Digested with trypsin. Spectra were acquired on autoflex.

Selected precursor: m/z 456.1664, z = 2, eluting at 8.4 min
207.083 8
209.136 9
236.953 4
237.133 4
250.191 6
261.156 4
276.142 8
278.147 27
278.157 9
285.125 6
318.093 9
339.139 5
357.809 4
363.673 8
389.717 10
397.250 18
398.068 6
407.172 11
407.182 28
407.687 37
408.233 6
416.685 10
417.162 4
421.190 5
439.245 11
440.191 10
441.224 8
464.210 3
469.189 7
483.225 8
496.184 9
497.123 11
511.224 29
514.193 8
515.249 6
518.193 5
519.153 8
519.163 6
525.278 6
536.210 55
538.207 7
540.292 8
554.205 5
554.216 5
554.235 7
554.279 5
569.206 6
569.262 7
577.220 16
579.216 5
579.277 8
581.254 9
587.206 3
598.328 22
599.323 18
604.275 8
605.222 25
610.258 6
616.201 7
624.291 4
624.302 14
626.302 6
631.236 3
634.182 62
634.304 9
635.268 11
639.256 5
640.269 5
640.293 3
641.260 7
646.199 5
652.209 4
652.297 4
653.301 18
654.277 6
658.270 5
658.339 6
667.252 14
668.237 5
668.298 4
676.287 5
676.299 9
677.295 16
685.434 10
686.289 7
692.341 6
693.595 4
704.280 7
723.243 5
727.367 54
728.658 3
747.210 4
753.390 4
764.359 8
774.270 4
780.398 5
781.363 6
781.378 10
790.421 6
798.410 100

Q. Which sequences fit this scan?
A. HVS[Phospho]DDMK
Certainty: 98%

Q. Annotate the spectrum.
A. 278.16 y2 | 774.27 y6 | 237.13 b2 | 519.16 b4 | 634.18 b5 | 577.22 y5-H3PO4 | 676.30 y6-H3PO4 | 421.19 b4-H3PO4 | 536.21 b5-H3PO4 | 667.25 b6-H3PO4 | 747.21 b6-H2O | 209.14 a2 | 407.18 p-H3PO4 2+ | 497.12 internal VS[Phospho]DD

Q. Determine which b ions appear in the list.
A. b2, b4 and b5.

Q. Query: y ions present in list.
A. y2 and y6.

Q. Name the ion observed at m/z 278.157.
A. It is y2 at m/z 278.157: the last 2 residues (MK), charge 1+.